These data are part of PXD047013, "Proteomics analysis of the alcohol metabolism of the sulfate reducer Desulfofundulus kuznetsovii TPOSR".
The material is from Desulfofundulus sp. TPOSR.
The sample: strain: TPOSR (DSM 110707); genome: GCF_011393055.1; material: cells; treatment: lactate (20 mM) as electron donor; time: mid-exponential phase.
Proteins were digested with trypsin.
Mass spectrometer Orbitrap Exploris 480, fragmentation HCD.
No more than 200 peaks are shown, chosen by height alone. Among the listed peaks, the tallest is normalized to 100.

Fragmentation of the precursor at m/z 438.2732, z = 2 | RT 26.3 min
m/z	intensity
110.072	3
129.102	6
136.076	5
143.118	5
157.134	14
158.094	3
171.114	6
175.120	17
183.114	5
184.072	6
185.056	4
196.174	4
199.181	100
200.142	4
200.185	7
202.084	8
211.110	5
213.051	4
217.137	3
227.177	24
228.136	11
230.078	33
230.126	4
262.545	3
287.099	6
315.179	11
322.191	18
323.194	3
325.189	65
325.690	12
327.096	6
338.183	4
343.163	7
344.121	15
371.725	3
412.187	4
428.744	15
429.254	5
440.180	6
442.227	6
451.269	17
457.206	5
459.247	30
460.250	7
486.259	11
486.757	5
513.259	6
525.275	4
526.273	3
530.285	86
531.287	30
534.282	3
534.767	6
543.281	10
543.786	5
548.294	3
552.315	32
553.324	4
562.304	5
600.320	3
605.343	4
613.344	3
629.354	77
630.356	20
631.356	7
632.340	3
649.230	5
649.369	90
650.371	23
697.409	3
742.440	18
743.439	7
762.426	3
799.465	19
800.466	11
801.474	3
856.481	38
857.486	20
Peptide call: LLPTLYR
Match confidence: secure
Alternatives: nothing close
Monoisotopic mass: 874.5276 Da | Error: +4.8 ppm | Explained intensity: 37% | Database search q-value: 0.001 | Precursor neutral mass: 874.532 Da | Order not shown by the fragments: none
Peaks accounted for:
136.076,immonium Y
158.094,y1-NH3
175.120,y1
199.181,a2
200.185,a2+i
227.177,b2
325.189,y5(2+)
325.690,y5(2+)+i
338.183,y2
451.269,y3
552.315,y4
632.340,y5-NH3
649.369,y5
650.371,y5+i
Probable second peptide in the scan: ILNDGGLVAHFR, 3+, precursor 437.91. Ions: y2 322.191, y3 459.247, y4 530.285, y5 629.354, y6 742.440, y7 799.465, y8 856.481